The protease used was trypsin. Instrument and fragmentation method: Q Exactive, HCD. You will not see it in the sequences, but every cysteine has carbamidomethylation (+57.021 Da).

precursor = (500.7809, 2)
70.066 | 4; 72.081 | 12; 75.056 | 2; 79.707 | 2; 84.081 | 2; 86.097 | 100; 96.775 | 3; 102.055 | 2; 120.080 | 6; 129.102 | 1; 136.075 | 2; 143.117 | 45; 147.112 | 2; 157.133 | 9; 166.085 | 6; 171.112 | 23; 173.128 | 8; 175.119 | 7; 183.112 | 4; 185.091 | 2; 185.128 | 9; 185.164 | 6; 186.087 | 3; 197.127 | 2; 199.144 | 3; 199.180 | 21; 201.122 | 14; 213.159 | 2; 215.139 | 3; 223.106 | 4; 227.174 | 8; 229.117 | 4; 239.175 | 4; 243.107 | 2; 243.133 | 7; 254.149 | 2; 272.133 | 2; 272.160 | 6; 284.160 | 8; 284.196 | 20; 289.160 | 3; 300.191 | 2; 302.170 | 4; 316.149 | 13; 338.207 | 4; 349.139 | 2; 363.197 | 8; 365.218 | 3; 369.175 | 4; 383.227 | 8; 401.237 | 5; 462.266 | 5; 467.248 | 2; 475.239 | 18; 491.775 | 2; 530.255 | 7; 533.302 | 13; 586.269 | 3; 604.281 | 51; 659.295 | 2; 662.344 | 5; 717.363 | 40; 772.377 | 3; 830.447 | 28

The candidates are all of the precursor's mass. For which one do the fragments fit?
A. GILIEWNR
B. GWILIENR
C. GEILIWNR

A, GILIEWNR. The counts of b and y ions that match are 8 for A, 2 for B and 3 for C.

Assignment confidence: secure
Fragment annotation:
y1	175.119
y2	289.160
y3	475.239
y4	604.281
y5	717.363
y6	830.447
b2	171.112
b3	284.196
y2-NH3	272.133
y4-H2O	586.269
a2	143.117
p-H2O++	491.775
internal-IL-CO	199.180
internal-IE-CO	215.139
internal-IL	227.174
internal-IE	243.133
imm. L/I	86.097
imm. E	102.055